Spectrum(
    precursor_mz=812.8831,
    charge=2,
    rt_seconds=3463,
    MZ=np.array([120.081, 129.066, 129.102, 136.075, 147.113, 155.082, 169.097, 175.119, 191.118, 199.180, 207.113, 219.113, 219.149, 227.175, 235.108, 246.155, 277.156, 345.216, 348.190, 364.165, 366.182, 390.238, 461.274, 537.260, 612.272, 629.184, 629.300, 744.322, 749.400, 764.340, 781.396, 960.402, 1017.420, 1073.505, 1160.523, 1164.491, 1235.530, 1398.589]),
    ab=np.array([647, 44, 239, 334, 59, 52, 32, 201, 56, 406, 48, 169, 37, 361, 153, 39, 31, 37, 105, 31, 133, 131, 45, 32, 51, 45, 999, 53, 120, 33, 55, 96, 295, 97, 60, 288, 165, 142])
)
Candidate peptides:
1. IIYAFGSEDPQNDR | 99%
Calculated mass: 1623.7529 Da
Precursor error: -0.8 ppm
Annotation: 120.081 imm. F | 136.075 imm. Y | 175.119 y1 | 191.118 int AF-CO | 199.180 a2 | 207.113 int YA-CO | 219.113 int AF | 227.175 b2 | 235.108 int YA | 277.156 int IY | 348.190 int IYA | 390.238 b3 | 461.274 b4 | 612.272 y5-NH3 | 629.300 y5 | 744.322 y6 | 960.402 y8 | 1017.420 y9 | 1164.491 y10 | 1235.530 y11 | 1398.589 y12

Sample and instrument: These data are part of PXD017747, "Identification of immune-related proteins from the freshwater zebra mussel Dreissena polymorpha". Sample from Dreissena polymorpha. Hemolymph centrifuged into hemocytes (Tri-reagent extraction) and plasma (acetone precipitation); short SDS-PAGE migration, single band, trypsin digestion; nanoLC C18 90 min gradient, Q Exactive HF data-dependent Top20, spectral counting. The digest was prepared with trypsin. Instrument | Q Exactive HF.